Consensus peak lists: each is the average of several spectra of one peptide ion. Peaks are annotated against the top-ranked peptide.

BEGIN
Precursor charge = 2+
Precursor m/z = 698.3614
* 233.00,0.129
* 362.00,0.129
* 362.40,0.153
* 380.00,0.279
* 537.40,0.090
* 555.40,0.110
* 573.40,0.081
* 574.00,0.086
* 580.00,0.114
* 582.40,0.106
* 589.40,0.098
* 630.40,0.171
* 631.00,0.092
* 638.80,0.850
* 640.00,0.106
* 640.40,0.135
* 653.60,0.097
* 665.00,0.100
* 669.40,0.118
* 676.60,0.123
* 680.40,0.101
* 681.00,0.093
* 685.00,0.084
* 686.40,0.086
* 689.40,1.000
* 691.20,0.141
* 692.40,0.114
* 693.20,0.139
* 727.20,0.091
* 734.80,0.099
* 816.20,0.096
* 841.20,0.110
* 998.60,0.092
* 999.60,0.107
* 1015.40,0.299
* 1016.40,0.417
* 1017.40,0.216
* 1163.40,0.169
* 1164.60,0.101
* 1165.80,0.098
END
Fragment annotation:
233.00  y_2
362.00  y_3-H2O
380.00  y_3
580.00  y_5
689.40  precursor-H2O(2+)
727.20  y_6
816.20  b_8
841.20  y_7
1016.40  b_10
1017.40  b_10 M+1
1163.40  b_11
1164.60  b_11 M+1
Interpretation: EASGPINFTVFLT, 0.90
Elemental formula: C65H98N14O20
Calculated mass: 1394.7082 Da
Intensity explained: 42%
Backbone bonds with an ion: 5 of 12
Order not fixed by the main ion series: E1-I6, T9-V10, L12-T13

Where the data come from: The biological source of the sample is Danio rerio. Fragmentation was done with CID. Fragment m/z values are accurate only to about 0.5.